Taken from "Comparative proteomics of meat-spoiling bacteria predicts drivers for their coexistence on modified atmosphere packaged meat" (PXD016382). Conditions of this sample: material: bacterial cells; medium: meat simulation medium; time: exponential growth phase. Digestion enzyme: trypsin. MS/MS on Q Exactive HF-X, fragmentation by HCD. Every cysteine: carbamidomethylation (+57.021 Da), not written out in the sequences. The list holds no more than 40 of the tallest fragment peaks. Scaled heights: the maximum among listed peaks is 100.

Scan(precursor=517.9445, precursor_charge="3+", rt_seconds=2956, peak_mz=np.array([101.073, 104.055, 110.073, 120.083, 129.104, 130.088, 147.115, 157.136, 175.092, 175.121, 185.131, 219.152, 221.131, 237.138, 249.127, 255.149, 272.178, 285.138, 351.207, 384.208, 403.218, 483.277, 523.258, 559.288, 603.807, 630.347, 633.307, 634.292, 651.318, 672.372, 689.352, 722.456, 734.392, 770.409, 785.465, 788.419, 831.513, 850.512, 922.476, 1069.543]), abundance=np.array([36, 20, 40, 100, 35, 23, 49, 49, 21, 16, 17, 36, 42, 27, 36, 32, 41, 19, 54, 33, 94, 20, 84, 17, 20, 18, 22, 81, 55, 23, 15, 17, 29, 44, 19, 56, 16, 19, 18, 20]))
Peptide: VFVHFSAIQGDGFK [near certain]
Modified residues: none
Elemental formula: C74H106N18O19
Calculated monoisotopic mass: 1550.7882 Da
Explained intensity: 68%
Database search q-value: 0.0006
Observed mass: 1550.812 Da
Labelled peaks:
| m/z | ion |
|---|---|
| 120.083 | imm. F |
| 523.258 | y5 |
| 634.292 | y6-NH3 |
| 788.419 | b7 |
| 651.318 | y6 |
| 351.207 | y3 |
| 157.136 | internal AI-CO |
| 147.115 | y1 |
| 770.409 | b7-H2O |
| 110.073 | imm. H |
| 219.152 | a2 |
| 101.073 | imm. Q |
| 129.104 | y1-H2O |
| 384.208 | internal FVH |
| 237.138 | internal VH |
| 130.088 | y1-NH3 |
| 633.307 | y6-H2O |
| 1069.543 | y10 |
| 603.807 | y11++ |
| 483.277 | b4 |
| 285.138 | internal HF |
| 922.476 | y9 |
| 630.347 | b5 |
| 185.131 | internal AI |